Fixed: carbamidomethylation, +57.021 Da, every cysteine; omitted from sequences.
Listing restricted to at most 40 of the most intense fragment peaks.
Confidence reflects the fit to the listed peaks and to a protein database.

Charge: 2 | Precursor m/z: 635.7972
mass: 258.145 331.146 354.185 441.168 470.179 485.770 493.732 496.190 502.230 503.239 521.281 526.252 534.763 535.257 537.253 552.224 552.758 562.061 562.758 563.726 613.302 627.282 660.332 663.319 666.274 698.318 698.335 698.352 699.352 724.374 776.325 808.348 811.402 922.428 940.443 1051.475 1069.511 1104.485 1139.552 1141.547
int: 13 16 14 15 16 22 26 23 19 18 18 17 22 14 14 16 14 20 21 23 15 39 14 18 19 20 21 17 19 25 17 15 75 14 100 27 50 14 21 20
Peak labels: y2-NH3 (258.145); b3 (331.146); y8-NH3(2+) (526.252); y8(2+) (534.763); y4 (535.257); precursor-NH3(2+) (627.282); y5 (698.318); y6 (811.402); y7-H2O (922.428); y7 (940.443); y8-NH3 (1051.475); y9 (1139.552)
Call: MAQELYMEQK
Conf.: confident, 99%
Alternatives: none close
Modifications: none | Chemical formula: C54H87N13O18S2 | Calculated mass: 1269.5733 Da | Mass error: +5.1 ppm | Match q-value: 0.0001 | Source protein: Eukaryotic translation initiation factor 3 subunit B (EIF3B, P55884) | Residues: 763-772 | Organism: Homo sapiens | Neutral mass: 1269.580 Da

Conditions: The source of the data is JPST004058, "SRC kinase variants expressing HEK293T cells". Sample: Homo sapiens. Proteins were subjected to digestion with trypsin.